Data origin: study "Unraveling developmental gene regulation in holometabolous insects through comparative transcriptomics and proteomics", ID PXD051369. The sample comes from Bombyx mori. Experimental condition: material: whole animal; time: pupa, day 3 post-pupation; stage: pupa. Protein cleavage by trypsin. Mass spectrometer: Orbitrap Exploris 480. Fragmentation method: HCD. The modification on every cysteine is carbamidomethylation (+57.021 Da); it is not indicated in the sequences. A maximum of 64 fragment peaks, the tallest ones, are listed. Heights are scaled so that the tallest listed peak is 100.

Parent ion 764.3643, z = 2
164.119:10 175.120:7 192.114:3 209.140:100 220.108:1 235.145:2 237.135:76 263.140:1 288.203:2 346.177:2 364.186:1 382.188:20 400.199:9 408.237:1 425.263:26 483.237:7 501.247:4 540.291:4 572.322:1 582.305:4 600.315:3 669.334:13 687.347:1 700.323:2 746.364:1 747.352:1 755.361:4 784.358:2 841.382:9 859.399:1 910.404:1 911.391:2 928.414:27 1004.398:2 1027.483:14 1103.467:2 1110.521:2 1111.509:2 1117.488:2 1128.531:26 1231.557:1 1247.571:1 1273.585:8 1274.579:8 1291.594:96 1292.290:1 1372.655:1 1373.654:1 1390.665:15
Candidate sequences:
- HVYTVSGDEDHIR: 99%
Modified residues: none
Error: +1.8 ppm
Bond coverage: 12 of 12
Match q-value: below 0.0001
Protein match: Cathepsin B (Q9BLI9)
Taxon: Bombyx mori
Peak assignments: 209.140: a2 | 1291.594: y11 | 237.135: b2 | 928.414: y8 | 425.263: y3 | 1128.531: y10 | 382.188: b3-H2O | 1390.665: y12 | 1027.483: y9 | 669.334: y5 | 841.382: y7 | 400.199: b3 | 1274.579: y11-NH3 | 1273.585: y11-H2O | 175.120: y1 | 483.237: b4-H2O | 501.247: b4 | 582.305: b5-H2O | 755.361: prec-H2O++ | 540.291: y4 | 600.315: b5 | 1103.467: b10 | 1110.521: y10-H2O | 235.145: internal-VY-CO | 288.203: y2 | 1111.509: y10-NH3 | 911.391: y8-NH3 | 346.177: internal-VYT-H2O | 784.358: y6 | 572.322: a5 | 910.404: y8-H2O | 364.186: internal-VYT | 263.140: internal-VY | 1373.654: y12-H2O iso1 | 687.347: b6 | 408.237: y3-NH3 | 859.399: b8 | 1372.655: y12-H2O